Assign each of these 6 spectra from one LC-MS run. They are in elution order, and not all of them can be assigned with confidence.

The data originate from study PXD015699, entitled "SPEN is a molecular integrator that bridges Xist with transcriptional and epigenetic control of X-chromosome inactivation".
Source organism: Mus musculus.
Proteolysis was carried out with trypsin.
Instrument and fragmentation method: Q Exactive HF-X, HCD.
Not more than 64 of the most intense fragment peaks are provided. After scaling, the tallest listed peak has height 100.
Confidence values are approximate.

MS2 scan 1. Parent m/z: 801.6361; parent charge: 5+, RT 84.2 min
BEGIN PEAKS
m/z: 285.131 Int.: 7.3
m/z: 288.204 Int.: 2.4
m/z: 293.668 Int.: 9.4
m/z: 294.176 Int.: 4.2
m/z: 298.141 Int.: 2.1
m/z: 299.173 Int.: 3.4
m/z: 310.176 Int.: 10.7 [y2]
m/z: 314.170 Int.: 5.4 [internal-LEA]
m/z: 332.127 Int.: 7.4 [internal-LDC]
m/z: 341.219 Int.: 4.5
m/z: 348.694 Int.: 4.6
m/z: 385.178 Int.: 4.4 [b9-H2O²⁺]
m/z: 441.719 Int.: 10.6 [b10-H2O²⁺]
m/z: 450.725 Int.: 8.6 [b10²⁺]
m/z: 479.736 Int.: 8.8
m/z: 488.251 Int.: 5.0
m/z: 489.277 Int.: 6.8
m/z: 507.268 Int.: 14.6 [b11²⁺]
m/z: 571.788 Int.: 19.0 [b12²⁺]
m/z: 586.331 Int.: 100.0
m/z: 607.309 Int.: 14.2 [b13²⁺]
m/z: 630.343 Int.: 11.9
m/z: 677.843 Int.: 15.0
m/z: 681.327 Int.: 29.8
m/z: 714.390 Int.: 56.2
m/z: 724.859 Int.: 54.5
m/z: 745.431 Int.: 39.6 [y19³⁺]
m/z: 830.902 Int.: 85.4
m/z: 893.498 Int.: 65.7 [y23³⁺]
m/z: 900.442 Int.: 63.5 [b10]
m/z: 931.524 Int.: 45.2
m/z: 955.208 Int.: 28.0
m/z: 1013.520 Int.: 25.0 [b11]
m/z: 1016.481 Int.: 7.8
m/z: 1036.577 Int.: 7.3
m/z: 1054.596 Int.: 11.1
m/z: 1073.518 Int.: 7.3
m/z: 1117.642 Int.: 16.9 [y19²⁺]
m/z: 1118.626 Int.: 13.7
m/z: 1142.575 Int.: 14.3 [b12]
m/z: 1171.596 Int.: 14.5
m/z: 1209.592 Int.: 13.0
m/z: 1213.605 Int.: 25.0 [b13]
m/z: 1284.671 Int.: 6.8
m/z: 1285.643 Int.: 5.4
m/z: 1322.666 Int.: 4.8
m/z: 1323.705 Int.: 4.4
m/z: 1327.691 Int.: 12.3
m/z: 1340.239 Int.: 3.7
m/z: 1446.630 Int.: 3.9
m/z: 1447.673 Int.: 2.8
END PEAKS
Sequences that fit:
#1 KDGS[Dehydrated]ASGTTLLEALDCILPPTRPTDKPLRLPLQDVYK (prob. 10%)
#2 KDGSAS[Dehydrated]GTTLLEALDCILPPTRPTDKPLRLPLQDVYK (prob. 10%)
#3 KD[Dehydrated]GSASGTTLLEALDCILPPTRPTDKPLRLPLQDVYK (prob. 5%)
#4 KDGSASGT[Dehydrated]TLLEALDCILPPTRPTDKPLRLPLQDVYK (prob. 5%)

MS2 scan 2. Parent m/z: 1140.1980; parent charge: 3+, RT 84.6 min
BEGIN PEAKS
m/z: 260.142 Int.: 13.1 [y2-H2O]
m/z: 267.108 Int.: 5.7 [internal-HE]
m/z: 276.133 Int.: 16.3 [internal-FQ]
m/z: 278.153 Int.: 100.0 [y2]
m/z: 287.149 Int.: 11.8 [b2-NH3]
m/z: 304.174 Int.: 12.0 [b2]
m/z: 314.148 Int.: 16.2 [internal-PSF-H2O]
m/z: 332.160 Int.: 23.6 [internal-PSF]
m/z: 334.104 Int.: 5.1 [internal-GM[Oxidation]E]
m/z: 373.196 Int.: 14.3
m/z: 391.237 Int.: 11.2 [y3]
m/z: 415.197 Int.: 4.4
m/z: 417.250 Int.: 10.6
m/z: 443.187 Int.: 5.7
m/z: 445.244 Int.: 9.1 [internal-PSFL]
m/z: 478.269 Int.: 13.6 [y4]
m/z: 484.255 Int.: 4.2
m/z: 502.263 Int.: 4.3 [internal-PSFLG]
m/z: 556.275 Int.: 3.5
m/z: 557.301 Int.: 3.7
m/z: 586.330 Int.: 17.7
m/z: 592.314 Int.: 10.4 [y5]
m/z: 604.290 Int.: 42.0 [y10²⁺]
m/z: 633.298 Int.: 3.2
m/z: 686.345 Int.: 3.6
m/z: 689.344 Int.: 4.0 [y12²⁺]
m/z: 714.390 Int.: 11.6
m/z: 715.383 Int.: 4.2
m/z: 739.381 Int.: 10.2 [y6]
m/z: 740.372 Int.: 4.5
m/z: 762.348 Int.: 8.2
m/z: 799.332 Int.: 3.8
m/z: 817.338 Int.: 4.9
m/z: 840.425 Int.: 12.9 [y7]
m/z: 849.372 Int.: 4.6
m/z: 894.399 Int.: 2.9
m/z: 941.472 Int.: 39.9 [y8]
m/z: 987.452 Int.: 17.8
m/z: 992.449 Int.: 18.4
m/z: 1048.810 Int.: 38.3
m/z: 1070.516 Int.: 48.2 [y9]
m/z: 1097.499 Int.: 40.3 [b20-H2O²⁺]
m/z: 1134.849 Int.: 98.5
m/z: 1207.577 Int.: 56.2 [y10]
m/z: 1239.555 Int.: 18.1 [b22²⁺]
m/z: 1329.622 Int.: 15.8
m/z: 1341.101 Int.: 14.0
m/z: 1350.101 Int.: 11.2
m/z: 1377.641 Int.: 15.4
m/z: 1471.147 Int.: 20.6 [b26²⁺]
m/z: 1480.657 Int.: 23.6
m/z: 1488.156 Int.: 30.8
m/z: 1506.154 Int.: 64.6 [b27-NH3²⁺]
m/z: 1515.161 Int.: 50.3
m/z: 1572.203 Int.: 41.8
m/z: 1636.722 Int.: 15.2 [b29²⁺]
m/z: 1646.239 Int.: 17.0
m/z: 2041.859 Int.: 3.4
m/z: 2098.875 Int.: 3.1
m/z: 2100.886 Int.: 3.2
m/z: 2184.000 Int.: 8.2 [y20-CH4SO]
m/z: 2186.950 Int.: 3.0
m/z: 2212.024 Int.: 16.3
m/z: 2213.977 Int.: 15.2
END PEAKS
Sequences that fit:
#1 FRCPE[Dehydrated]ALFQPSFLGM[Oxidation]ESCGIHETTFNSIMK (prob. 10%)
#2 FRCPEALFQPSFLGM[Oxidation]E[Dehydrated]SCGIHETTFNSIMK (prob. 10%)
#3 FRCPEALFQPS[Dehydrated]FLGM[Oxidation]ESCGIHETTFNSIMK (prob. 10%)
#4 FRCPEALFQPSFLGM[Oxidation]ES[Dehydrated]CGIHETTFNSIMK (prob. 10%)

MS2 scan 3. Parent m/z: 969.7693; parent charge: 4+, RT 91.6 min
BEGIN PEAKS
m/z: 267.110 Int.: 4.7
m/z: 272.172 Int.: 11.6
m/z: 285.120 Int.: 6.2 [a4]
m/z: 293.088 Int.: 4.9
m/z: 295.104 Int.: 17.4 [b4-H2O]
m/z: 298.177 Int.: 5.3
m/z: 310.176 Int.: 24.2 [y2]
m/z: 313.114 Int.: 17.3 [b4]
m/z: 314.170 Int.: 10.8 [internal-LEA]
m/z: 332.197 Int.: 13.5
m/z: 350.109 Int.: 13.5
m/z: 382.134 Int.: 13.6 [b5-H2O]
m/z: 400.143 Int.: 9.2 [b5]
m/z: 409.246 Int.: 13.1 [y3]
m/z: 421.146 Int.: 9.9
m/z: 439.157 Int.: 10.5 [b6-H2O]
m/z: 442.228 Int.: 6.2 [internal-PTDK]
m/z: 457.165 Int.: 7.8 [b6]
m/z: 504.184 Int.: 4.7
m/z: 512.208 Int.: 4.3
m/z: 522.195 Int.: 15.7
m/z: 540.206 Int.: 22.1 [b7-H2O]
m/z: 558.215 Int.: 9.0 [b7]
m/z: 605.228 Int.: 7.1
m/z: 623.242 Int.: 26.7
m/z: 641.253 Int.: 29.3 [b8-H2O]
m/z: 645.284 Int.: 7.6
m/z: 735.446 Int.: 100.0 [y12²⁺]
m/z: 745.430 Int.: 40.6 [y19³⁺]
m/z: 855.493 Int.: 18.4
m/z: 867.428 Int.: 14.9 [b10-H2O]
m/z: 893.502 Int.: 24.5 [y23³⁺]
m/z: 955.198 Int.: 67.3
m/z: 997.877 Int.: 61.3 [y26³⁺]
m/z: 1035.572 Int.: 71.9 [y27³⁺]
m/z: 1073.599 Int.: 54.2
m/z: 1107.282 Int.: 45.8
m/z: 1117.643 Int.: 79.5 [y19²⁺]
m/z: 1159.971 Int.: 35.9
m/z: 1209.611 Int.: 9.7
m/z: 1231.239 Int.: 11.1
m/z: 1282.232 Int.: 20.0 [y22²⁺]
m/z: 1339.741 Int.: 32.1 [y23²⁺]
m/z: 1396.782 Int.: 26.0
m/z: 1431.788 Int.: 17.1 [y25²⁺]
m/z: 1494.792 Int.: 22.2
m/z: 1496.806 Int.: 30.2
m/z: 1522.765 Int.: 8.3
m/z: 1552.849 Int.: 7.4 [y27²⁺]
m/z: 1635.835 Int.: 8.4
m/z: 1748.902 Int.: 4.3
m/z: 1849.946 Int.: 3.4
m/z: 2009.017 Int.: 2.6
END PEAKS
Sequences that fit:
#1 DGS[Dehydrated]ASGTTLLEALDCILPPTRPTDKPLRLPLQDVYK (prob. 20%)
#2 D[Dehydrated]GSASGTTLLEALDCILPPTRPTDKPLRLPLQDVYK (prob. 15%)

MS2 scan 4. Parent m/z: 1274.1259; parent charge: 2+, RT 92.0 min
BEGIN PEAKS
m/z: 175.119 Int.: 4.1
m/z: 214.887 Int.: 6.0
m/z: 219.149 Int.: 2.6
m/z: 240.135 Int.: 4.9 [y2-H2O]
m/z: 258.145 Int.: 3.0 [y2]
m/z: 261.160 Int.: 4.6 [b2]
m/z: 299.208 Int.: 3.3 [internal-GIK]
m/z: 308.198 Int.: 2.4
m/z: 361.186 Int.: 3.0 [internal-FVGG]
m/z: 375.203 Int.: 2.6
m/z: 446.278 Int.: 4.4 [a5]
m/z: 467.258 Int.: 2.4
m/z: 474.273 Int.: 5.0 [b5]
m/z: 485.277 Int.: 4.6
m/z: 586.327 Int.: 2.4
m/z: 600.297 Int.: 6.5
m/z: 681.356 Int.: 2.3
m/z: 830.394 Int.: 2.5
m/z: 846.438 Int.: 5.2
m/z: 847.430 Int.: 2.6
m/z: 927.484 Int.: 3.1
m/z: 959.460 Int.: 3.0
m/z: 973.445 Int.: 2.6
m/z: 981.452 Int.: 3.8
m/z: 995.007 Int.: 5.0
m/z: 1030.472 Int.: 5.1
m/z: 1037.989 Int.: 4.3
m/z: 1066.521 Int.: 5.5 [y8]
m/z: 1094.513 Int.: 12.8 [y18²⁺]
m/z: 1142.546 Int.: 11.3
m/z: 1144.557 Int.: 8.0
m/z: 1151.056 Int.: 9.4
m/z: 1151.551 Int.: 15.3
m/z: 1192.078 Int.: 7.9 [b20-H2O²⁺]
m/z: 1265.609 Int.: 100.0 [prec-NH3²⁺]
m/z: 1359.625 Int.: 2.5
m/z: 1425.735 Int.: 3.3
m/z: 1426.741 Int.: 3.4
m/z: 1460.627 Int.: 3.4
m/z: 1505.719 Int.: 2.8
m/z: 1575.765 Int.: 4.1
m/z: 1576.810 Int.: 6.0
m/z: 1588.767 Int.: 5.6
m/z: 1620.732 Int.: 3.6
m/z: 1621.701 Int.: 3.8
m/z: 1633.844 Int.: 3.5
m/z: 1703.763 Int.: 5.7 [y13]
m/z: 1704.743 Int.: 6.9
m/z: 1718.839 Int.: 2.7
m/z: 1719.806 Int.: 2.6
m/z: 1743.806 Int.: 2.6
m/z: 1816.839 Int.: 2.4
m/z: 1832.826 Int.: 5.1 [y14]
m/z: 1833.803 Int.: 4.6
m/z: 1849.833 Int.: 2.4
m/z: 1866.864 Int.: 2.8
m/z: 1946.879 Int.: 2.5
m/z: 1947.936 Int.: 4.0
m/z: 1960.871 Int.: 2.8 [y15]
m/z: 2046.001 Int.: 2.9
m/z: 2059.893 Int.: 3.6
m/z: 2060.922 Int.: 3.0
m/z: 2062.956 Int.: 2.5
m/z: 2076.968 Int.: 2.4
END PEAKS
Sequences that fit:
#1 IFVGGIKEDTEEYNLRDYFE[Dehydrated]K (prob. 30%)

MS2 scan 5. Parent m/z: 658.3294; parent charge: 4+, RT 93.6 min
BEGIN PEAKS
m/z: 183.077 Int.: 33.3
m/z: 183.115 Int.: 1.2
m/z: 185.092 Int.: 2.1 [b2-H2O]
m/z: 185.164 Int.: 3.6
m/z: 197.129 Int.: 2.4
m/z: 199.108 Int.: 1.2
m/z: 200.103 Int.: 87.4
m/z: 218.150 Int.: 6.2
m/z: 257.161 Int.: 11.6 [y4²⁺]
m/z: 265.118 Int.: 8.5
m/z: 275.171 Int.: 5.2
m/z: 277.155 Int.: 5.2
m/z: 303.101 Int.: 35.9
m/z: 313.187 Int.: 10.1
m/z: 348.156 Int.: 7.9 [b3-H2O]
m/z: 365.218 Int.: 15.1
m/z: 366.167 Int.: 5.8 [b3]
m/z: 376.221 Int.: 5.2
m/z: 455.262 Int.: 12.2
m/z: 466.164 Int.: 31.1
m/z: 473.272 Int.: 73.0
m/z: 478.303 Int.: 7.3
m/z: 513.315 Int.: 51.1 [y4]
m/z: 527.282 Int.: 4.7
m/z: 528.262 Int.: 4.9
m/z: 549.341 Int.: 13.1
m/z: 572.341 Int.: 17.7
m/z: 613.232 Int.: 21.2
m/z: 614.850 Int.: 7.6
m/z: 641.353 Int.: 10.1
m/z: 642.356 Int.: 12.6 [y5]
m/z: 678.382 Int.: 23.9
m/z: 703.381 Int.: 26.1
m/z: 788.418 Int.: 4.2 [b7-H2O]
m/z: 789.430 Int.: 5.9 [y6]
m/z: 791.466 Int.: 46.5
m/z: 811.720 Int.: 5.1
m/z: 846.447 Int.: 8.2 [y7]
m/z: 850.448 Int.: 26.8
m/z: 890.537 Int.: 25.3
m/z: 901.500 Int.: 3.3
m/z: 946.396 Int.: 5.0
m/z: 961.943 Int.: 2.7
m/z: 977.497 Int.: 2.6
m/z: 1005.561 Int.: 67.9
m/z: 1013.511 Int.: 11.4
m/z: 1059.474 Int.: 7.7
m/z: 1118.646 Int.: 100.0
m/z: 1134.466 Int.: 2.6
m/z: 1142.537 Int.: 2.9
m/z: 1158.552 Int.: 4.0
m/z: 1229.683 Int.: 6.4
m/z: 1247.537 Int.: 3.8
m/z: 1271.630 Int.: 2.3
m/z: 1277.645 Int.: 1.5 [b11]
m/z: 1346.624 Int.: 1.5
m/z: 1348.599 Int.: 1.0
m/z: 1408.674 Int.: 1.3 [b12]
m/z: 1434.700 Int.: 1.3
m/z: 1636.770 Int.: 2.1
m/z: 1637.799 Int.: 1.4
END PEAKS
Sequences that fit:
#1 TTYLVLDEADRMLDM[Oxidation]GFEPQIR at M+1 (prob. 60%)
#2 TTYLVLDEADRM[Oxidation]LDMGFEPQIR at M+1 (prob. 30%)

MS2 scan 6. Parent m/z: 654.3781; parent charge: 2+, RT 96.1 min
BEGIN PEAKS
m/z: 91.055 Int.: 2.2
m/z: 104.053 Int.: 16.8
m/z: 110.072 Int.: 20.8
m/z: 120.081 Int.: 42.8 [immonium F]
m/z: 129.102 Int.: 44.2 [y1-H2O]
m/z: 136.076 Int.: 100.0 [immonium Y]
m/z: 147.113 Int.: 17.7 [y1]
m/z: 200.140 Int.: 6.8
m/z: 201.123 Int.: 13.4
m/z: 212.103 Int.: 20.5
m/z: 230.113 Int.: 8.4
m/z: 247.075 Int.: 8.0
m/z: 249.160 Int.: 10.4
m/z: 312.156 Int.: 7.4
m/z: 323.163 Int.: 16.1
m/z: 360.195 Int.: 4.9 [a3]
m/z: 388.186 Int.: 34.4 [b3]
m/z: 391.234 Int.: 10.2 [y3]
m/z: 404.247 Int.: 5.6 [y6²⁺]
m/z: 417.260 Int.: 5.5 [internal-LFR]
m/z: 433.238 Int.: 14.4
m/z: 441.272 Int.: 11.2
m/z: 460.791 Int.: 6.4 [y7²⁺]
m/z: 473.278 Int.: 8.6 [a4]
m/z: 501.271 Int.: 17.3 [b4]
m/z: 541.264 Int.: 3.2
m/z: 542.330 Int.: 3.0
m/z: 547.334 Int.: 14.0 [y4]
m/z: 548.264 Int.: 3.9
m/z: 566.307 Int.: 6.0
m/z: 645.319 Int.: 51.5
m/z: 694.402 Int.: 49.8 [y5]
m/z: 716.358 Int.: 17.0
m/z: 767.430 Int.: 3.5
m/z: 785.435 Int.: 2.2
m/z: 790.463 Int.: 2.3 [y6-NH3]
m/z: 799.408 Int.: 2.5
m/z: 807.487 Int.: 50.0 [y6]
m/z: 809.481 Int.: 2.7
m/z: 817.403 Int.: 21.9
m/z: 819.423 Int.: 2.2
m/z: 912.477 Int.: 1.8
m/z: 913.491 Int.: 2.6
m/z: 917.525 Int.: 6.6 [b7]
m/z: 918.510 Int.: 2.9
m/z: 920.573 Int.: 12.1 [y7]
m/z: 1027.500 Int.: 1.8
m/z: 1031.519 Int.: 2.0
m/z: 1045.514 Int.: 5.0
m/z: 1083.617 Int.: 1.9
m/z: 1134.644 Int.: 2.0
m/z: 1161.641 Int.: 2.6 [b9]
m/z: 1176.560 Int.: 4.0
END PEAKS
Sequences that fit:
#1 [Glu->pyro-Glu]-ELYLLFRPFK (prob. 70%)